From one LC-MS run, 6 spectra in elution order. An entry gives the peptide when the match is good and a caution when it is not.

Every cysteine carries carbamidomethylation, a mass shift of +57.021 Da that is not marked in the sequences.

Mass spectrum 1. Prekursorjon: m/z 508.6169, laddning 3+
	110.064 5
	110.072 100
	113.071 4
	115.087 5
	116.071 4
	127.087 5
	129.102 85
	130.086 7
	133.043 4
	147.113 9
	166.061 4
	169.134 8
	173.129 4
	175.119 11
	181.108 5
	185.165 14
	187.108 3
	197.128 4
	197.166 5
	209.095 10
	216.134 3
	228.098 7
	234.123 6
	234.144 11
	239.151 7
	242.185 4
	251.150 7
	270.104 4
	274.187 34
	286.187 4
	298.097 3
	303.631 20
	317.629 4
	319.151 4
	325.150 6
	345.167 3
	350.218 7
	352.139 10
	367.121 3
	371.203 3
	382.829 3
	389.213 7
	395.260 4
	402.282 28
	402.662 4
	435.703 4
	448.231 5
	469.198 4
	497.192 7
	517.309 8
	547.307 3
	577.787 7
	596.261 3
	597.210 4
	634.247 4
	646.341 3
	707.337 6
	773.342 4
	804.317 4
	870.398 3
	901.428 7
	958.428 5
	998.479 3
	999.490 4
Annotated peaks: 110.072 -> Imm-H | 129.102 -> y1-H2O | 234.144 -> y2 | 147.113 -> y1 | 130.086 -> y1-NH3 | 577.787 -> y11²⁺ | 901.428 -> y8 | 707.337 -> y6 | 958.428 -> y9 | 448.231 -> PVGGH internal | 133.043 -> Imm-C(cam) | 242.185 -> b2 | 547.307 -> y5 | 216.134 -> y2-H2O | 345.167 -> y6-H2O²⁺
Possible peptides: {"KLKPVGGHCALESK": 0.95}
Matched intensity: 45%
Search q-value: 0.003
Neutral mass: 1522.829 Da

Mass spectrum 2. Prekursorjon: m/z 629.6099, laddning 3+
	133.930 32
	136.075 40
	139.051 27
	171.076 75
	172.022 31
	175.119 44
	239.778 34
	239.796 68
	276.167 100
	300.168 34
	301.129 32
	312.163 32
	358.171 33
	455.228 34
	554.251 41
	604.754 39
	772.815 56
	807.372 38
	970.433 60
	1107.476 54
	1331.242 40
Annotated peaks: 276.167 -> y2 | 970.433 -> y7 | 772.815 -> y12²⁺ | 1107.476 -> y8 | 175.119 -> y1 | 554.251 -> y8²⁺ | 136.075 -> Imm-Y | 807.372 -> y6 | 358.171 -> KN(+0.98)GG internal | 301.129 -> YH internal
Possible peptides: {"VKN(+0.98)GGCYHYCLEETR": 0.85}
Matched intensity: 53%
Neutral mass: 1885.808 Da

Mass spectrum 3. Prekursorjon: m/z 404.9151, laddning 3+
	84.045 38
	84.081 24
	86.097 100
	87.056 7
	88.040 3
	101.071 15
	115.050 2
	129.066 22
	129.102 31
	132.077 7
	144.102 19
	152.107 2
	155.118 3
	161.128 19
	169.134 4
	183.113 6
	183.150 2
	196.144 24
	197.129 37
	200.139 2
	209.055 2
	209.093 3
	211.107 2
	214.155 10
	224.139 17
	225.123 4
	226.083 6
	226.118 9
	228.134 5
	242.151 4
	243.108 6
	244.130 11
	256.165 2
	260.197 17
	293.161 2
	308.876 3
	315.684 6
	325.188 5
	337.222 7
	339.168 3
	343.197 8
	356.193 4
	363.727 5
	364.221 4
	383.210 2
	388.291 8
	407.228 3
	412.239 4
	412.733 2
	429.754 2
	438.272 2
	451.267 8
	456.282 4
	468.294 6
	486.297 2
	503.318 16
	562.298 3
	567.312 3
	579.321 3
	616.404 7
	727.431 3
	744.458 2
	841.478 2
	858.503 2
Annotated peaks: none
Possible peptides: no reliable match
Neutral mass: 1211.723 Da

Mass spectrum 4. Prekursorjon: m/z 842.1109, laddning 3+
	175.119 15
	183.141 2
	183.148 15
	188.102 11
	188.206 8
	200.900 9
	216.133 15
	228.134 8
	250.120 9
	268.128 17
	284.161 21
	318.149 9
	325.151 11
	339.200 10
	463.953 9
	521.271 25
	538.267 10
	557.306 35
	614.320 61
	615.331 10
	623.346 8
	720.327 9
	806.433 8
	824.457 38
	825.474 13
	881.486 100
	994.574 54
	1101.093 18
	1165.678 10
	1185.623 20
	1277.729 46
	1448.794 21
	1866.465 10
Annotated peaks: 881.486 -> y9 | 614.320 -> y6 | 994.574 -> y10 | 1277.729 -> y13 | 824.457 -> y8 | 557.306 -> y5 | 521.271 -> b6 | 1448.794 -> y15 | 284.161 -> P(+15.99)GL internal | 1185.623 -> y25²⁺ | 268.128 -> b3 | 175.119 -> y1 | 325.151 -> b4 | 250.120 -> b3-H2O
Possible peptides: {"GPP(+15.99)GPVGPSGKEGNP(+15.99)GLLGPIGP(+15.99)P(+15.99)GVR": 0.40}
Neutral mass: 2523.311 Da

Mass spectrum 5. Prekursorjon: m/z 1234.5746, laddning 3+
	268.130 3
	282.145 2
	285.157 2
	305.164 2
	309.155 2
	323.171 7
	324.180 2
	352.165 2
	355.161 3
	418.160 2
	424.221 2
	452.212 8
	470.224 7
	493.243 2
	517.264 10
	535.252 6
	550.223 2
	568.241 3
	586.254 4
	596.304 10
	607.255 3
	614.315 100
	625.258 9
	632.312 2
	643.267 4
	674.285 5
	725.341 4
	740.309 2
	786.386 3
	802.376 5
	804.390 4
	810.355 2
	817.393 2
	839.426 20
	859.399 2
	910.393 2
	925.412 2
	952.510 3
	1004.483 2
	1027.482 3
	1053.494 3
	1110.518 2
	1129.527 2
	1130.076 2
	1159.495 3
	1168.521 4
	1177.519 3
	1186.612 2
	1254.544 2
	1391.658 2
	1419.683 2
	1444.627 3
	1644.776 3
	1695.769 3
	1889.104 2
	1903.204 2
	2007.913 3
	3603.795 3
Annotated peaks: 614.315 -> y5 | 839.426 -> y7 | 517.264 -> y4 | 596.304 -> y5-H2O | 625.258 -> b8-H2O | 323.171 -> PQP internal | 535.252 -> PP(+15.99)GPP(+15.99)G internal | 725.341 -> y6-NH3 | 643.267 -> b8 | 586.254 -> b7 | 1444.627 -> b17 | 1177.519 -> b14 | 268.130 -> GPP(+15.99) internal | 952.510 -> y8 | 1695.769 -> b20 | 568.241 -> b7-H2O | 1159.495 -> b14-H2O | 910.393 -> b11 | 309.155 -> GPPG internal | 1129.527 -> y21²⁺ | 1186.612 -> y10 | 282.145 -> PPS internal | 493.243 -> PAGPP(+15.99)G internal | 740.309 -> b9 | 418.160 -> b5
Possible peptides: {"TGDSGPAGPP(+15.99)GPP(+15.99)GP(+15.99)PGPPGPPSGGYDFSFLPQPP(+15.99)QEK": 0.20, "TGDSGPAGPP(+15.99)GP(+15.99)PGPP(+15.99)GPPGPPSGGYDFSFLPQPP(+15.99)QEK": 0.20}
Neutral mass: 3700.702 Da

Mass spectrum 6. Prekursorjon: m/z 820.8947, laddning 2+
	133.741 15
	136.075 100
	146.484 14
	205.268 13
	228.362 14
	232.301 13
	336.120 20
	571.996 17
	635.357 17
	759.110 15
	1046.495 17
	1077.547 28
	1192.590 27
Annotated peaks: 136.075 -> Imm-Y | 1077.547 -> y9 | 1192.590 -> y10 | 336.120 -> b3 | 635.357 -> y5
Possible peptides: {"DGYIDAEELAEIFR": 0.90}
Matched intensity: 62%
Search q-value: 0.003
Neutral mass: 1639.775 Da

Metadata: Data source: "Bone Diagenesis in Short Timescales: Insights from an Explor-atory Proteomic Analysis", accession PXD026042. The sample derives from Rattus rattus. Exploratory bottom-up proteomics of rat limb bones to see how post-mortem conditions affect bone protein decay over short forensic timescales. Whole carcasses and excised fleshed limbs were exposed on a plastic surface, and defleshed bones were buried in soil. Samples were retrieved at intervals over 28 weeks, with 0-week controls. Sample details: material: limb bone; extract: acid-insoluble guanidine hydrochloride extract. Enzyme used for proteolysis: trypsin. Instrument: Q Exactive HF.